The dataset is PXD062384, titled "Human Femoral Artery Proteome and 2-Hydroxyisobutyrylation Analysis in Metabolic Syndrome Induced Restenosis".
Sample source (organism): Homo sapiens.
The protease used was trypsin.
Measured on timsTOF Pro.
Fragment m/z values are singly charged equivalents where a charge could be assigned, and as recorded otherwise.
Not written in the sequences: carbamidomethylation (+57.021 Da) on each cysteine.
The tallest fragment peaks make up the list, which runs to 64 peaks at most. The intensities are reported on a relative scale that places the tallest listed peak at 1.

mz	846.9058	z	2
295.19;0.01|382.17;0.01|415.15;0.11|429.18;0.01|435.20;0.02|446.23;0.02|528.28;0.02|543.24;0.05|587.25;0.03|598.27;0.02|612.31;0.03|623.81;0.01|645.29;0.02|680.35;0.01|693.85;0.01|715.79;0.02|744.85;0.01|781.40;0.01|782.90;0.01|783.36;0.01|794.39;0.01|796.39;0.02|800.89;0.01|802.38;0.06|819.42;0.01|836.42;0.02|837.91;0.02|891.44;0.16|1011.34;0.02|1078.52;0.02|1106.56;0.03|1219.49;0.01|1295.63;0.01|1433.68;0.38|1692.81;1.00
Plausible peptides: {"MKPDDSKPPVYGACK": "99%"}
Mods: only the fixed ones | Chemical formula: C73H117N19O23S2 | Calculated monoisotopic mass: 1691.8011 Da | Error: -2.4 ppm | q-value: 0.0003 | Source protein: Fumarylacetoacetase (FAH, P16930) | Location: 180-194 | Measured neutral mass: 1691.797 Da | Termini: one end was not made by the enzyme | Residues the ladder does not order: P3-D5, S6-K7, P9-V10, G12-A13, C14-K15
Peak labels: precursor at 1692.81 | y13 at 1433.68 | y8 at 891.44 | internal-PDDS at 415.15 | b7 at 802.38 | internal-PDDSK at 543.24 | y10 at 1106.56 | b5 at 587.25 | y5 at 598.27 | b10-NH3 at 1078.52 | y4 at 435.20 | y8++ at 446.23 | precursor-H2O++ at 837.91 | y7 at 794.39 | b13++ at 693.85 | y14++ at 781.40